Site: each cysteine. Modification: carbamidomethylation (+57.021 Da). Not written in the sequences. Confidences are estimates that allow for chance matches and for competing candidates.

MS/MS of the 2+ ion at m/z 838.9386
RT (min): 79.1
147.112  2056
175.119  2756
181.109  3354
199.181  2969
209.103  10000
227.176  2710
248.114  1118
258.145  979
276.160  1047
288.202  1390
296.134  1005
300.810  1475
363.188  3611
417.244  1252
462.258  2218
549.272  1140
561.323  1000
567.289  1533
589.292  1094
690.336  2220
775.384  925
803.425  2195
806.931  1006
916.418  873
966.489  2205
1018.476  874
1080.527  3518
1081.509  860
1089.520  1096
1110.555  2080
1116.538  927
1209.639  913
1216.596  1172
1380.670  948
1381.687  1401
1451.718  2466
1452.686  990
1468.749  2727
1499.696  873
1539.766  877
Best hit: HASATVFSDTVVVSEK - good, 90%
Modifications: none; Theoretical neutral mass: 1675.8417 Da; Intensity explained: 53%; Cleavages seen: 11 of 15
Ion assignments:
y1 147.112
y2 276.160
y3 363.188
y4 462.258
y5 561.323
y10 1110.555
y11 1209.639
y14 1468.749
y15 1539.766
b2 209.103
b3 296.134
b6 567.289
b9 916.418
b11 1116.538
y2-18 258.145
y14-17 1451.718
b6-18 549.272
a2 181.109

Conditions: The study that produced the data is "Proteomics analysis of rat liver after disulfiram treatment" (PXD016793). The analysed material came from Rattus norvegicus. Liver homogenized in sodium deoxycholate buffer, reduced/alkylated (TCEP, chloroacetamide), trypsin digested, SDB-RPS StageTip cleanup; nanoLC C18 120 min gradient, Q Exactive HF-X DDA top20 HCD positive mode; MaxQuant LFQ. Recorded for this sample: strain: Sprague-Dawley; material: liver; treatment: none (standard diet alone); dose: 0 mg/kg body weight; medium: standard diet; time: 12 weeks. Proteins were proteolysed with trypsin. Fragmentation = HCD.